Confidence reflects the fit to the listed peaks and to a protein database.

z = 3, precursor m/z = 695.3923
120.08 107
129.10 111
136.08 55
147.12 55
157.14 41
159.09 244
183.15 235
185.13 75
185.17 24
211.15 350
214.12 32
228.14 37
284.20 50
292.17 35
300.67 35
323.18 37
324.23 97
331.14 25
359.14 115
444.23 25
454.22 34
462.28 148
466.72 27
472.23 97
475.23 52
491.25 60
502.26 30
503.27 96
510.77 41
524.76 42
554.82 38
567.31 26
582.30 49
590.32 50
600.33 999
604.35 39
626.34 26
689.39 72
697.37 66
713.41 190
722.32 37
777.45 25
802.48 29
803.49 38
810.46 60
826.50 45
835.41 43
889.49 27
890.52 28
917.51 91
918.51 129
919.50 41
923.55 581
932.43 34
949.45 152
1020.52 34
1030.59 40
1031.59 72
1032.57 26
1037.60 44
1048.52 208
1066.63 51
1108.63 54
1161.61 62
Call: YKEWDLNVLPIIPPQMK (near certain, 99%)
Modifications: none; Mass error: +18.0 ppm; Matched intensity: 71%; Bonds covered: 11 of 16; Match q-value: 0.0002; Protein's organism: Brochothrix thermosphacta; Order taken from the database: Y1-K2, E3-D5, P14-M16
What each peak is: 147.12 = y(1) +K; 503.27 = y(4) +PQM; 600.33 = y(5) +P; 300.67 = y(5)^2; 713.41 = y(6) +I; 826.50 = y(7) +I; 923.55 = y(8) +P; 462.28 = y(8)^2; 292.17 = b(2) +YK; 722.32 = b(5) +EWD; 835.41 = b(6) +L; 949.45 = b(7) +N; 475.23 = b(7)^2; 1048.52 = b(8) +V; 524.76 = b(8)^2; 1161.61 = b(9) +L; 129.10 = y(1)-H2O; 932.43 = b(7)-NH3; 466.72 = b(7)-NH3^2; 1020.52 = a(8); 689.39 = p-H2O^3; 183.15 = int(LP-CO); 211.15 = int(LP); 214.12 = int(NV); 228.14 = int(LN); 323.18 = int(PPQ); 324.23 = int(LPI); 444.23 = int(KEW); 454.22 = int(PPQM); 136.08 = Imm-Y; 159.09 = Imm-W

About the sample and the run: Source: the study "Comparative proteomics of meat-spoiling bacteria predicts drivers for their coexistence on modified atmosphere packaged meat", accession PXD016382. Proteins were proteolysed with trypsin. Acquired on Q Exactive HF-X with HCD.